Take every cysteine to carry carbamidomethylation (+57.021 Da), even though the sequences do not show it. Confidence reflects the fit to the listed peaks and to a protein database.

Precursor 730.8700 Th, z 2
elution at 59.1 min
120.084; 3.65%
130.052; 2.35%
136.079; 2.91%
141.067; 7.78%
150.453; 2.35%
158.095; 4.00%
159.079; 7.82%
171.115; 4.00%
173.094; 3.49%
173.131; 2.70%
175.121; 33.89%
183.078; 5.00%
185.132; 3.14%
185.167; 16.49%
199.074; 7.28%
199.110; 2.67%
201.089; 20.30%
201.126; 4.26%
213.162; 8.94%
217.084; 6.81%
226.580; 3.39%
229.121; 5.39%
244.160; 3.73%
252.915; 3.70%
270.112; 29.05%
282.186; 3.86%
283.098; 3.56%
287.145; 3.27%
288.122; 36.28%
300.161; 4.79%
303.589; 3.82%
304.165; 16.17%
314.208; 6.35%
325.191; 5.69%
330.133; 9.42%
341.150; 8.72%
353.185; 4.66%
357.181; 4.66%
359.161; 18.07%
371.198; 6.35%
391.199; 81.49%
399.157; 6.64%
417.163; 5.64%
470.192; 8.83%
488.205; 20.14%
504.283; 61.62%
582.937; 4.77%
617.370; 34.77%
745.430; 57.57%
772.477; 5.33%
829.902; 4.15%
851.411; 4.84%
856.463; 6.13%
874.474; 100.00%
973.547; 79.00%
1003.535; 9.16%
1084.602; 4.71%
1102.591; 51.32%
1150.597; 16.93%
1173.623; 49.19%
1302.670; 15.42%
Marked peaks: 874.474 -> y(7) | 391.199 -> y(3) | 973.547 -> y(8) | 504.283 -> y(4) | 745.430 -> y(6) | 1102.591 -> y(9) | 1173.623 -> y(10) | 288.122 -> b(3) | 617.370 -> y(5) | 175.121 -> y(1) | 270.112 -> b(3)-H2O | 201.089 -> internal EA | 488.205 -> b(5) | 359.161 -> b(4) | 304.165 -> y(2) | 1302.670 -> y(11) | 330.133 -> internal EAE | 470.192 -> b(5)-H2O | 341.150 -> b(4)-H2O | 159.079 -> b(2) | 141.067 -> b(2)-H2O | 199.074 -> internal SE-H2O | 217.084 -> internal SE | 371.198 -> internal EQL | 856.463 -> y(7)-H2O | 229.121 -> internal EV | 183.078 -> internal EA-H2O | 300.161 -> internal AEV | 357.181 -> internal VEQ | 353.185 -> internal EQL-H2O | 201.126 -> internal LS | 158.095 -> y(1)-NH3 | 173.094 -> internal EA-CO | 173.131 -> internal LS-CO
Candidate: ASEAEVEQLLSER
Match confidence: 99%
Monoisotopic mass: 1459.7155 Da; Matched intensity: 85%; Bonds covered: 11 of 12; Protein: Legumain (LGMN, Q99538); Taxon: Homo sapiens; Residues whose order the peaks leave open: A1-S2

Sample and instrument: The sample material stems from Homo sapiens. Ion dissociation was performed by HCD.